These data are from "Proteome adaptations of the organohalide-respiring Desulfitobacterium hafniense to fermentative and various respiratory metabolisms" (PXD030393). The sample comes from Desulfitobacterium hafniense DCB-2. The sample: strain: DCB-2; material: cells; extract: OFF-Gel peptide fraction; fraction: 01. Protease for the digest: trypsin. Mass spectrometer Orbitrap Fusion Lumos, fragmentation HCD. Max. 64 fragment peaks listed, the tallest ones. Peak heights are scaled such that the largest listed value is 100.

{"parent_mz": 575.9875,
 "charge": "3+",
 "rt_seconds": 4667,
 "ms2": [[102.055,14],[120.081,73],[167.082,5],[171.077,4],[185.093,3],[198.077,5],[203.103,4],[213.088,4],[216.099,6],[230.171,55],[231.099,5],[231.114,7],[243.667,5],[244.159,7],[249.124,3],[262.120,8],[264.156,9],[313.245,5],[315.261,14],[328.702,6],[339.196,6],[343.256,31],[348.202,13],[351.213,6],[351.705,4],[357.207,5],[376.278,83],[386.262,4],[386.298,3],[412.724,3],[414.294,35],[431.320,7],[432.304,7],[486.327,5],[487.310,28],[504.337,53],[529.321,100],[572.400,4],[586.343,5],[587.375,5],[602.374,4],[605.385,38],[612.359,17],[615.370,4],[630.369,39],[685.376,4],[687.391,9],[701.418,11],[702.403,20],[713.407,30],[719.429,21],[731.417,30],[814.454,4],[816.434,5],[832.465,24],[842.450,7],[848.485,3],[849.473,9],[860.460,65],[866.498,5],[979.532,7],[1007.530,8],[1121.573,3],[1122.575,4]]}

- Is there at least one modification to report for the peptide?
  Yes: a TMT 6/10/11-plex tag on the N-terminus, deamidation on N3 and a TMT 6/10/11-plex tag on K11.

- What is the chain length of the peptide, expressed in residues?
  11 residues.

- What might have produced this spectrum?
  [+229.1629]-IAN[+0.9840]TTEFNTQK[+229.1629]
Confidence: very strong, 99%
Alternative assignments: none

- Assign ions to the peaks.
  imm(E) 102.06
imm(F) 120.08
TT-H2O internal 185.09
TT internal 203.10
TE-H2O internal 213.09
NT internal 216.10
intact tag 230.17
TE internal 231.10
y2-NH3^2+ 244.16
FN internal 262.12
a1 315.26
b1 343.26
y4-H2O^2+ 351.21
y4-NH3^2+ 351.71
y1 376.28
a2 386.30
b2 414.29
y2-H2O 486.33
y2-NH3 487.31
y2 504.34
b3 529.32
y3-H2O 587.38
a4 602.37
y3 605.39
b4-H2O 612.36
b4 630.37
y4-H2O 701.42
y4-NH3 702.40
b5-H2O 713.41
y4 719.43
b5 731.42
a6 832.47
b6-H2O 842.45
y5-H2O 848.49
y5-NH3 849.47
b6 860.46
y5 866.50
a7 979.53
b7 1007.53
b8 1121.57
b8 M+1 1122.58

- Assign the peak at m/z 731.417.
  Identity of m/z 731.417: b5 - the first 5 residues (IANTT), charge 1+.

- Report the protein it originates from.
  Flagellin (Dhaf_4189, B8FTV4), residues 124 to 134.

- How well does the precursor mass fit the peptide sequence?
  The computed m/z is 575.9856; the error is therefore +3.2 ppm.